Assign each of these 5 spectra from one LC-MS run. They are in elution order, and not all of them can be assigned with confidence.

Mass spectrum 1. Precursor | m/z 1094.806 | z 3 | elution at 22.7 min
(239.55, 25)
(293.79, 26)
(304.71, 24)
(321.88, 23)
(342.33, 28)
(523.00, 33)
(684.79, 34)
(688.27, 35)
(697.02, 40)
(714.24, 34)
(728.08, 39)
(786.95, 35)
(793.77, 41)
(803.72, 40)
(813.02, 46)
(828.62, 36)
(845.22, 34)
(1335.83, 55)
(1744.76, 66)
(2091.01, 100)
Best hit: no peptide assigned

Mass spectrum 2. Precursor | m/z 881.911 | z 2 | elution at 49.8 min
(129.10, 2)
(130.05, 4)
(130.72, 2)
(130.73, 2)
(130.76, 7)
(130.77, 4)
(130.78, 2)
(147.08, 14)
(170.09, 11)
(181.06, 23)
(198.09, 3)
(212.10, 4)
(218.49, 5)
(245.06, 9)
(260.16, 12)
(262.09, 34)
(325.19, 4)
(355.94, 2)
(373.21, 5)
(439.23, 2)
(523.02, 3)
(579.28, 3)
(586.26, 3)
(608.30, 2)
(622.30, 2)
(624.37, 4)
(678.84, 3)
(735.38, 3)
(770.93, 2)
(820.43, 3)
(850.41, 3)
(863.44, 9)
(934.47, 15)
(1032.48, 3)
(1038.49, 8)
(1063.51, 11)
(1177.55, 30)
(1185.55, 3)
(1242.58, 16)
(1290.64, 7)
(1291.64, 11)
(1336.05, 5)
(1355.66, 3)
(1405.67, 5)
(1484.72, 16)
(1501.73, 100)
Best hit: unidentified

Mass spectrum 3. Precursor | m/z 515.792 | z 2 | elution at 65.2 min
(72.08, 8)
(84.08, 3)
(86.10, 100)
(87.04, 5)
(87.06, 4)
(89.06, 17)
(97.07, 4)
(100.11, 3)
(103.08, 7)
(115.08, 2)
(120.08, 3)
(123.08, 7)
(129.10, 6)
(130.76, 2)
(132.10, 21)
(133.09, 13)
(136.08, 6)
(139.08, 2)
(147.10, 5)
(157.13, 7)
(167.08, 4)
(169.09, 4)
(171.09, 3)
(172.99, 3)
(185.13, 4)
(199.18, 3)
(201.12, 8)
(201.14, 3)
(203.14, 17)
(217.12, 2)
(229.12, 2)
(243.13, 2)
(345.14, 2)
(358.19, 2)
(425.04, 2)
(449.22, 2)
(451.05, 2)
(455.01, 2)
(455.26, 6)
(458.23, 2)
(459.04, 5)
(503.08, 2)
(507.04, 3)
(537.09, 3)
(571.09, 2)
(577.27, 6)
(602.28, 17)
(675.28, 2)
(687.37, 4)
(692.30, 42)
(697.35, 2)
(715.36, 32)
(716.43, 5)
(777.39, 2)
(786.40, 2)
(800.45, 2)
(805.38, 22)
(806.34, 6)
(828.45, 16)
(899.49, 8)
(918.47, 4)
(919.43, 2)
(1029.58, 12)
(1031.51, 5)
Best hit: KETDQILAI
Assignment confidence: 80%
Peak assignments: imm(K-NH3) = 84.08, imm(L/I) = 86.10, y1 = 132.10, y2-H2O = 185.13, y2 = 203.14, internal-TDQ = 345.14, b6++ = 358.19, internal-TDQI = 458.23, b5 = 602.28, a6 = 687.37, b6-H2O = 697.35, b6 = 715.36, a7 = 800.45, b7 = 828.45, b8 = 899.49

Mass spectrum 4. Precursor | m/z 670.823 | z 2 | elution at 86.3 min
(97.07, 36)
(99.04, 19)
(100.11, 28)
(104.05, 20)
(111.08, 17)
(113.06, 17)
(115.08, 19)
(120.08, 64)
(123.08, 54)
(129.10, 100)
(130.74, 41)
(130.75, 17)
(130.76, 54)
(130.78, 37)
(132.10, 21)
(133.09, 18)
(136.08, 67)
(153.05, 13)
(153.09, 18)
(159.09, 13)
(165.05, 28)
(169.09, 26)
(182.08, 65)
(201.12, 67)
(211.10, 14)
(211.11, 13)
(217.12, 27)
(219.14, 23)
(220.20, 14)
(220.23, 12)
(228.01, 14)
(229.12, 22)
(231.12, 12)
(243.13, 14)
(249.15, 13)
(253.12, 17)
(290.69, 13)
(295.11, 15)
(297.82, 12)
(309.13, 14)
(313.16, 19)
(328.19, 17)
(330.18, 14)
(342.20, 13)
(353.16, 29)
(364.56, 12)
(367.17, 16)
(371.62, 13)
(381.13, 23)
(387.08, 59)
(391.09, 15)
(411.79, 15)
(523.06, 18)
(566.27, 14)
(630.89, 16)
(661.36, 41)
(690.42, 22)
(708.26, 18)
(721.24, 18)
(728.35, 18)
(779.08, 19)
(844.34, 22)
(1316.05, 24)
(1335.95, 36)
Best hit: none found

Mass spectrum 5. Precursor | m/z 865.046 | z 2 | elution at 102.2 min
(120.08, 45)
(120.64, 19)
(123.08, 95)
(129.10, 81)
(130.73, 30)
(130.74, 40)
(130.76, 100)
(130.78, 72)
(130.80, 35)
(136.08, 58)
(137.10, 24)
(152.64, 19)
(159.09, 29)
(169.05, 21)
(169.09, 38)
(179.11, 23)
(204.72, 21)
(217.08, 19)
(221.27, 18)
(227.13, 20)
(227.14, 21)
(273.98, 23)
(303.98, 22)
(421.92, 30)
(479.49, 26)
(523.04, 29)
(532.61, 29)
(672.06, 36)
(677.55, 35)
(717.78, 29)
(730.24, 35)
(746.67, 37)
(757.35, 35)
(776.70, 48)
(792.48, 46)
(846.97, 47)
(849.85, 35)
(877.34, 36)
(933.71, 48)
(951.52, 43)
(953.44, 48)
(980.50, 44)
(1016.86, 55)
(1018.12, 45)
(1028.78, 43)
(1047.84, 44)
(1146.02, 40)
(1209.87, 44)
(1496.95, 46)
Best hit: not identified

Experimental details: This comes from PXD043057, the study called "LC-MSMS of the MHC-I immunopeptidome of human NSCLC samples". Source species: Homo sapiens. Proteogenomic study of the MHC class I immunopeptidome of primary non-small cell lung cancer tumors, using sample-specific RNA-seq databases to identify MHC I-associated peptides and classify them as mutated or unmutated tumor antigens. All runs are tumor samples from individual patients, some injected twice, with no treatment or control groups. The sample: material: lung tumor tissue; clinical group: non-small cell lung carcinoma; extract: MHC class I immunoprecipitation (W6/32), eluted peptides. Digestion enzyme: none used. Note that the instrument was orbitrap.